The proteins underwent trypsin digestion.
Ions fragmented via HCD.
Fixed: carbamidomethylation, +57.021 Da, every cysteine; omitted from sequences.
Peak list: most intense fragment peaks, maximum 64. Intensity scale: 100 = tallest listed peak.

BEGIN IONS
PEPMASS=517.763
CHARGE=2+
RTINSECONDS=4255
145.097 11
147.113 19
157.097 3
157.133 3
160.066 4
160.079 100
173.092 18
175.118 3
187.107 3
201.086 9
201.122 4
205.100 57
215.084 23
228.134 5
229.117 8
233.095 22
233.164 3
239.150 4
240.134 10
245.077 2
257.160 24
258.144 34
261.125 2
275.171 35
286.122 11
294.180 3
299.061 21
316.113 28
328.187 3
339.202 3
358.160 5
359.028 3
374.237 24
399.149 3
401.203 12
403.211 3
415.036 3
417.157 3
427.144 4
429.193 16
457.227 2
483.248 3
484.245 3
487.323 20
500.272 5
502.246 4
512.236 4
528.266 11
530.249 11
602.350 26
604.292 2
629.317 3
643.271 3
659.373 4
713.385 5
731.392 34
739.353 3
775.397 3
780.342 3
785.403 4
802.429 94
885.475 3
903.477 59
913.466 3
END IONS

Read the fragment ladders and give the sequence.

The precursor ion at m/z 517.763 carries charge 2+, so its neutral mass is 1033.511 Da.

Reading from the C-terminal end, the y series starts at water plus a proton (19.018):
y1 147.113: +128.095 = K
y2 275.171: +128.058 = Q
y3 374.237: +99.066 = V
y4 487.323: +113.086 = L/I
y5 602.350: +115.027 = D
y6 731.392: +129.042 = E
y7 802.429: +71.037 = A
y8 903.477: +101.048 = T
Remaining mass between the last y ion and MH+: 131.04 = M

With a calculated mass of 1033.511 Da, MTAEDLVQK is the matched peptide. Telling L from I takes more than these masses.

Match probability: 99%
Matched peaks: 147.113 is y(1), 275.171 is y(2), 374.237 is y(3), 487.323 is y(4), 602.350 is y(5), 731.392 is y(6), 802.429 is y(7), 903.477 is y(8), 233.095 is b(2), 257.160 is y(2)-H2O, 258.144 is y(2)-NH3, 713.385 is y(6)-H2O, 785.403 is y(7)-NH3, 215.084 is b(2)-H2O, 286.122 is b(3)-H2O, 643.271 is b(6)-H2O, 205.100 is a(2), 145.097 is internal TA-CO, 173.092 is internal TA, 201.086 is internal AE, 201.122 is internal DL-CO, 228.134 is internal VQ, 229.117 is internal DL, 245.077 is internal ED, 316.113 is internal AED, 328.187 is internal DLV, 358.160 is internal EDL, 417.157 is internal TAED, 457.227 is internal EDLV